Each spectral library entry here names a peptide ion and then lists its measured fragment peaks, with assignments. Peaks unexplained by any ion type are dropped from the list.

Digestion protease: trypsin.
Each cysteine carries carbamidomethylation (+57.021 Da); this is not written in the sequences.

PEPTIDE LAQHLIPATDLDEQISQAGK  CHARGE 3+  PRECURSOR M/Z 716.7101
275.167;0.13 [y(3)]
373.132;0.08 [int(DEQ)]
403.228;0.06 [y(4)]
490.254;0.61 [y(5)]
498.251;0.07 [int(PATDL)]
563.327;0.13 [b(5)]
603.340;0.38 [y(6)]
613.277;0.21 [int(PATDLD)]
676.409;1.00 [b(6)]
714.370;0.06 [y(7)-NH3]
727.858;0.06 [y(14)-H2O++]
731.401;0.22 [y(7)]
736.862;0.11 [y(14)++]
844.507;0.11 [b(8)]
860.450;0.14 [y(8)]
975.465;0.47 [y(9)]
1060.572;0.37 [b(10)]
1288.681;0.30 [b(12)]
1417.715;0.16 [b(13)]
1545.790;0.20 [b(14)]
1658.875;0.19 [b(15)]
1945.000;0.10 [b(18)]
2148.106;0.17 [p]
Probability correct: 99%

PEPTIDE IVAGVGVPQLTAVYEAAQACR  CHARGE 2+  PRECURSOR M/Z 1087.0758
327.197;0.04 [int(VAGV)]
341.214;0.04 [b(4)]
406.183;0.05 [y(3)]
440.245;0.03 [int(PQLT)]
440.278;0.10 [b(5)]
469.308;0.07 [a(6)]
497.301;0.37 [b(6)]
568.372;0.18 [a(7)]
578.358;0.13 [b(7)-H2O]
596.370;1.00 [b(7)]
605.283;0.05 [y(5)]
676.310;0.07 [y(6)]
789.379;0.07 [y(14)++]
805.355;0.03 [y(7)]
945.475;0.03 [y(18)++]
968.421;0.05 [y(8)]
980.997;0.17 [y(19)++]
1078.569;0.03 [p-NH3++]
Probability correct: 99%

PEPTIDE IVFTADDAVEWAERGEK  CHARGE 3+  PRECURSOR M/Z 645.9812
333.173;0.01 [y(3)]
489.270;0.05 [y(4)]
502.737;0.02 [y(8)++]
587.790;0.02 [y(10)++]
588.291;0.02 [y(10)++ iso1]
618.313;0.03 [y(5)]
689.354;0.05 [y(6)]
702.817;0.05 [y(12)++]
703.324;0.05 [y(12)++ iso1]
780.349;0.02 [y(14)-NH3++]
1004.488;0.07 [y(8)]
1289.608;0.05 [y(11)]
1475.668;0.20 [y(13)]
1576.714;0.34 [y(14)]
1705.782;0.06 [y(15)-H2O]
1723.783;1.00 [y(15)]
1804.850;0.03 [y(16)-H2O]
1822.857;0.14 [y(16)]
Probability correct: 99%

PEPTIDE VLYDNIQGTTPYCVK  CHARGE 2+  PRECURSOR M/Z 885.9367
343.156;0.03 [int(DNI)]
406.208;0.06 [y(3)]
491.244;0.04 [b(4)]
506.222;0.03 [int(LYDN)]
569.267;0.04 [y(4)]
588.255;0.03 [b(5)-NH3]
605.286;0.18 [b(5)]
666.324;0.35 [y(5)]
690.379;0.04 [a(6)]
701.348;0.13 [b(6)-NH3]
718.367;0.27 [b(6)]
767.369;0.10 [y(6)]
779.860;0.05 [y(13)++]
827.398;0.02 [y(14)-H2O++]
829.416;0.06 [b(7)-NH3]
846.426;0.10 [b(7)]
868.422;0.06 [y(7)]
925.440;0.27 [y(8)]
987.487;0.02 [b(9)-NH3]
1004.512;0.03 [b(9)]
1053.501;0.28 [y(9)]
1540.699;0.09 [y(13)-H2O]
1770.868;1.00 [p]
Probability correct: 99%